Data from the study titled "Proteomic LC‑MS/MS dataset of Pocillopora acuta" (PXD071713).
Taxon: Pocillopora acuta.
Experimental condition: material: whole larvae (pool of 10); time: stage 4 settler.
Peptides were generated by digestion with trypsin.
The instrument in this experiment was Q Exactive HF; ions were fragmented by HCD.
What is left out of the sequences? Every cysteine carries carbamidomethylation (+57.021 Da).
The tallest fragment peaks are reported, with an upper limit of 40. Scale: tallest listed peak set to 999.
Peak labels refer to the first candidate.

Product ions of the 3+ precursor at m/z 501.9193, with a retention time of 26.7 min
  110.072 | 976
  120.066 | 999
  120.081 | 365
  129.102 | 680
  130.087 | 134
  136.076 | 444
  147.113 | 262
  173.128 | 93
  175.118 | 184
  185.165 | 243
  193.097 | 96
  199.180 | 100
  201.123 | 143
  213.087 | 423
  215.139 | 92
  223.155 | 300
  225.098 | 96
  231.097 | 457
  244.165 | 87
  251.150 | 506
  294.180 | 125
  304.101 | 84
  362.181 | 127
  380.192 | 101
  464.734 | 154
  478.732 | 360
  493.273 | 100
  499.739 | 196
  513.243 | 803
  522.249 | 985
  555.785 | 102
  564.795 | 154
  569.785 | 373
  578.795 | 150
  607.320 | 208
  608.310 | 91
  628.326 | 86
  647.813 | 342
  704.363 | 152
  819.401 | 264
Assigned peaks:
120.066 y1
251.150 b2
380.192 b3
493.273 b4
607.320 b5
819.401 b7
478.732 b8^2
522.249 b9^2
578.795 b10^2
628.326 b11^2
231.097 y2-18
362.181 b3-18
513.243 b9-18^2
569.785 b10-18^2
223.155 a2
173.128 int SI-28
201.123 int SI
213.087 int PD
225.098 int HS
110.072 imm(H)
Potential peptides: {"HLELNPDHSIVET": 0.99}
PTMs: none; Elemental formula: C65H102N18O23; Calculated monoisotopic mass: 1502.7365 Da; Precursor mass error: -0.3 ppm; Explained intensity: 65%; Bonds covered: 10 of 12; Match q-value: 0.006; Cleavage: one end was not made by the enzyme; Order not shown by the fragments: H1-L2, P6-D7